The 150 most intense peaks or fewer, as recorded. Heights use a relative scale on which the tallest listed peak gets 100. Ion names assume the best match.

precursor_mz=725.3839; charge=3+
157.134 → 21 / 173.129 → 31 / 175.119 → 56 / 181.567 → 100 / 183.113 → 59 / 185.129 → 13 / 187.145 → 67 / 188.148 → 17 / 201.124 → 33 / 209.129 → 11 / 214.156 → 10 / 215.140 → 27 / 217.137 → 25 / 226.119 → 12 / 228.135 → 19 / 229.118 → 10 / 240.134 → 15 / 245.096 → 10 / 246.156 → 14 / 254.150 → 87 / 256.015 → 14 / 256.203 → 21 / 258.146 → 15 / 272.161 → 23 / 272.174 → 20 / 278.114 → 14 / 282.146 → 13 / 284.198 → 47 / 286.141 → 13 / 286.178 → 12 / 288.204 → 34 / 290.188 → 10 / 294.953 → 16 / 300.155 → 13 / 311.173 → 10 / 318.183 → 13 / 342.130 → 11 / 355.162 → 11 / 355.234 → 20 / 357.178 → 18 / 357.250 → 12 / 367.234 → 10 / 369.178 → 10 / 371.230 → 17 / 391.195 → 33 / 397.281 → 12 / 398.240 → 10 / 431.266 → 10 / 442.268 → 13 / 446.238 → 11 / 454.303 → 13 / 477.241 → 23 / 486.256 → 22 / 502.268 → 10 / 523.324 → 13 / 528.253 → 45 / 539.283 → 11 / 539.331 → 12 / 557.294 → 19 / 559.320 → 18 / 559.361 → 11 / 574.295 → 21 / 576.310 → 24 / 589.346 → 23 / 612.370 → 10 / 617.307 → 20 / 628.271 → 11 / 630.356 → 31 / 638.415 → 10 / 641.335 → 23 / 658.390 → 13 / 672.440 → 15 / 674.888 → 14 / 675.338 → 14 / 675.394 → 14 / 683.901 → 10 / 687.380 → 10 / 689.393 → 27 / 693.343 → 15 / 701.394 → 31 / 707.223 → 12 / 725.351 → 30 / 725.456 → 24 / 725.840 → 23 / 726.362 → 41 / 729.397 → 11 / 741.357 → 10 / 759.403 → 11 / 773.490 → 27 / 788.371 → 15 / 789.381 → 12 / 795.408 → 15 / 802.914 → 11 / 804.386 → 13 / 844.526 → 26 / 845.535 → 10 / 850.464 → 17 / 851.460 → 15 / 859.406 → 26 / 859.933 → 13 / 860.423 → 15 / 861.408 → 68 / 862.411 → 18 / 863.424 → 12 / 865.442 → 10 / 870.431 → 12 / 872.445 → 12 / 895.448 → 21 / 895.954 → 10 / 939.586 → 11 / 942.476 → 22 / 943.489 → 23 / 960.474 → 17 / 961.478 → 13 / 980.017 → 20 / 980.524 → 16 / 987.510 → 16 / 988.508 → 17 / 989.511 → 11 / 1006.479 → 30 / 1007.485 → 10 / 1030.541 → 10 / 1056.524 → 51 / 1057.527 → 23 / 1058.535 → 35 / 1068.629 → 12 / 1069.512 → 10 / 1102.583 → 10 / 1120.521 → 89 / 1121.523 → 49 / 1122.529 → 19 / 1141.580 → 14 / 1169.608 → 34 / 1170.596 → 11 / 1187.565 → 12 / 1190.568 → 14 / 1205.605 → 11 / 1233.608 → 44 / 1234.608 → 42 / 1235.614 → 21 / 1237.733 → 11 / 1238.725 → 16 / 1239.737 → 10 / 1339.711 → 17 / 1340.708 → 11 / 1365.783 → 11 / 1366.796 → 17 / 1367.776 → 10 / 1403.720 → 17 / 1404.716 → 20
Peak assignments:
ion	m/z
y(1)	175.119
y(3)	391.195
y(4)	528.253
y(5)	641.335
y(6)	788.371
y(7)	859.406
y(8)	1006.479
y(9)	1120.521
y(10)	1233.608
y(10)++	617.307
y(11)	1403.720
y(14)++	859.933
y(15)++	895.448
y(17)++	987.510
b(2)	201.124
b(3)	272.161
y(7)-CH4SO	795.408
y(8)-CH4SO	942.476
y(9)-CH4SO	1056.524
y(10)-CH4SO	1169.608
y(11)-CH4SO	1339.711
b(2)-H2O	183.113
b(3)-H2O	254.150
b(4)-H2O	367.234
a(2)	173.129
internal TAL	286.178
internal LAD	300.155
internal SLK[Acetyl]	371.230
internal LK[Acetyl]I	397.281
internal K[Acetyl]IN	398.240
internal INFA	446.238
internal DSLK[Acetyl]	486.256
y(6) M+1	789.381
y(15)++ M+1	895.954
y(8) M+1	1007.485
y(9)-CH4SO M+1	1057.527
y(9) M+1	1121.523
y(9) M+2	1122.529
y(10) M+1	1234.608
y(10) M+2	1235.614
y(11)-CH4SO M+1	1340.708
y(11) M+1	1404.716
Top candidate: VTALADSLK[Acetyl]INFAM[Oxidation]IHTDR
Probability correct: 99%
Other contenders: none close
Formula: C95H156N26O30S
Calculated monoisotopic mass: 2173.1201 Da
Share of listed intensity explained: 38%
Backbone bonds with an ion: 14 of 18
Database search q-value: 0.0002
Protein match: Ribose-phosphate pyrophosphokinase 1 (PRS1, P32895)
Residues: 178-196
Protein's organism: Saccharomyces cerevisiae
Apparently also in the isolation window: MLPWNTEITEVGETGNDIR/3 at m/z 725.69, with y(2) 288.204, y(5) 574.295, y(7) 804.386, y(8) 861.408, y(9) 960.474, y(11) 1190.568

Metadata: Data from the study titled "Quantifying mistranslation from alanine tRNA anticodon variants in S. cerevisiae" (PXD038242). Sample organism: Saccharomyces cerevisiae. Recorded for this sample: material: cells; medium: medium lacking leucine and uracil. Proteolytic enzyme: trypsin. Acquired on Orbitrap Eclipse with HCD.